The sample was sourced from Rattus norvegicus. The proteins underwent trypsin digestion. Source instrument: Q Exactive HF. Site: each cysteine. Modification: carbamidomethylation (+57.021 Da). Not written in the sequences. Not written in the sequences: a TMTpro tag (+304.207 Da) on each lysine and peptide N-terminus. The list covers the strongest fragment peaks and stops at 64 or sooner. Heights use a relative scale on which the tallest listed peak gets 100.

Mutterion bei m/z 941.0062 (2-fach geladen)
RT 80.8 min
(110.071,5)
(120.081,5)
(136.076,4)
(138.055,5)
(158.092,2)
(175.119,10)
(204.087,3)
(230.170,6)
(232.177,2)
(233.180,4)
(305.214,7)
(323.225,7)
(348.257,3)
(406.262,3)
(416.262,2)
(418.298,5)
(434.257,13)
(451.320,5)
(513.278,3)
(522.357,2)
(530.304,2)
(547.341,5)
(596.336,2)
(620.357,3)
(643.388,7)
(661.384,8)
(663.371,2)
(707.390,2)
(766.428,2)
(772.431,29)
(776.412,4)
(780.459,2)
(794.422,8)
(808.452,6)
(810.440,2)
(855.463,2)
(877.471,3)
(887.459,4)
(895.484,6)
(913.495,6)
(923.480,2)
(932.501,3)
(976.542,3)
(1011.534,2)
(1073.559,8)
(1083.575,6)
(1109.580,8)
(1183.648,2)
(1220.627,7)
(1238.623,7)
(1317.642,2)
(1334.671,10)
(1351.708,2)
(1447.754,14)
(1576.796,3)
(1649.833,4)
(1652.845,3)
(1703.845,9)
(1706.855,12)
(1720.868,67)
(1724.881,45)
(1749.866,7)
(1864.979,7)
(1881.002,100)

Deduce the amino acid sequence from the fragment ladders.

Precursor neutral mass is 1879.998 Da (m/z 941.0062, charge state 2+).

Series: y; read from: C-terminus; start: water plus a proton (19.018):
y1 175.119: +156.101 = R
y3 416.262: +241.143 = a gap that may be L/I + Q (this step gives no order)
y4 530.304: +114.042 = N
y5 643.388: +113.084 = L/I
y6 772.431: +129.043 = E
y7 887.459: +115.028 = D
y9 1073.559: +186.100 = a gap that may be S + V (this step gives no order)
y10 1220.627: +147.068 = F
y11 1334.671: +114.044 = N
y12 1447.754: +113.083 = L/I
Interval from the last y ion to the full peptide (MH+): 433.25 = E with the terminal +304.21

Take a proton (1.007) as the start and read the b series from the N-terminus:
b1 434.257: +433.250 = E with the terminal +304.21
b2 547.341: +113.084 = L/I
b3 661.384: +114.043 = N
b4 808.452: +147.068 = F
b5 895.484: +87.032 = S
b7 1109.580: +214.096 = a gap that may be D + V (this step gives no order)
b8 1238.623: +129.043 = E
b9 1351.708: +113.085 = L/I

Joining the ladders at b 895.484 and y 887.459: 99.07 = V

Together the steps give ELNFSVDELN<241.143>R, with each open stretch written as its mass. Read L as L or I.

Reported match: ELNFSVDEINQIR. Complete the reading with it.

QI weighs 241.143, for the gap of 241.143.
Calculated mass 1879.996 Da; observed 1879.998 Da.

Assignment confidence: 99%
Annotated peaks: 175.119 [y1 +R], 416.262 [y3 +QI], 530.304 [y4 +N], 643.388 [y5 +I], 772.431 [y6 +E], 887.459 [y7 +D], 1073.559 [y9 +SV], 1220.627 [y10 +F], 1334.671 [y11 +N], 1447.754 [y12 +L], 434.257 [b1 +E], 547.341 [b2 +L], 661.384 [b3 +N], 808.452 [b4 +F], 895.484 [b5 +S], 1109.580 [b7 +VD], 1238.623 [b8 +E], 1351.708 [b9 +I], 158.092 [y1-17], 513.278 [y4-17], 1317.642 [y11-17], 877.471 [b5-18], 976.542 [b6-18], 406.262 [a1], 780.459 [a4], 932.501 [precursor-17^2], 1881.002 [precursor], 120.081 [imm. F], 305.214 [whole tag]